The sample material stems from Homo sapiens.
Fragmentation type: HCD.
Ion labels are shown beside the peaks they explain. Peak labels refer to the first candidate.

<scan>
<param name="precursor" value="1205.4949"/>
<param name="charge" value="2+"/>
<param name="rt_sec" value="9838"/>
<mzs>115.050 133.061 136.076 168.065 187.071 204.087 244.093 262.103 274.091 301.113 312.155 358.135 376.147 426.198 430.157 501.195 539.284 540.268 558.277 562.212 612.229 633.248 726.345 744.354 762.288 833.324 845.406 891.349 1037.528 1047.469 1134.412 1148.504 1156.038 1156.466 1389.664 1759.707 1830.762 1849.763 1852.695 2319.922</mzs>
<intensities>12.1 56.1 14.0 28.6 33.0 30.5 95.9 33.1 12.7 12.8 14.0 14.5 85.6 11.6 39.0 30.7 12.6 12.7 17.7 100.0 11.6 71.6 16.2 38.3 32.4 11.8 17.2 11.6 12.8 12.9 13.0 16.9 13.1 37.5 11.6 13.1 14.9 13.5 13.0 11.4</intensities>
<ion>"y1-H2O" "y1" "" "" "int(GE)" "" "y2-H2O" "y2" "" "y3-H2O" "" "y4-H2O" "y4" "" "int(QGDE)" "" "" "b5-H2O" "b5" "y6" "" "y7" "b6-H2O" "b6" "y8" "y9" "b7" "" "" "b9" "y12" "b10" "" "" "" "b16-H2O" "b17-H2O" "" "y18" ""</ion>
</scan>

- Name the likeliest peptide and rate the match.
  DN(deam)LTLWTSDTQGDEAEAGEGGEN [very strong]

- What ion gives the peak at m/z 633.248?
  m/z 633.248: y7, the last 7 residues (AGEGGEN), charge 1+.

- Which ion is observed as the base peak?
  m/z 562.212: y6, the last 6 residues (GEGGEN), charge 1+.